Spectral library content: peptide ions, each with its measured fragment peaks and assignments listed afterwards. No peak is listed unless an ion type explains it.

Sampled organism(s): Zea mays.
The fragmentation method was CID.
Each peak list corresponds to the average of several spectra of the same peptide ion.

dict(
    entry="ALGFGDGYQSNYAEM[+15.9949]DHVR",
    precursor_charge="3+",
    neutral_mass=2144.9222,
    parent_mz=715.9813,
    ms2=[(242.142, 1866, "b3"), (543.252, 2442, "b6-18"), (544.262, 1473, "b6-18 M+1"), (654.601, 1428, "y17^3"), (654.932, 3116, "y17^3 M+1"), (673.295, 1266, "y5"), (763.327, 936, "b8-18"), (781.350, 891, "b8"), (793.331, 1265, "y13^2"), (809.374, 2224, "y7-64"), (847.350, 1664, "y15-64^2"), (873.378, 3428, "y7"), (879.355, 5370, "y15^2"), (949.394, 1398, "y17-64^2"), (952.880, 1871, "y16^2"), (972.388, 1737, "y17-18^2"), (981.395, 10000, "y17^2"), (1150.485, 2276, "y9"), (1237.507, 1318, "y10")]
)
Estimated probability: 99%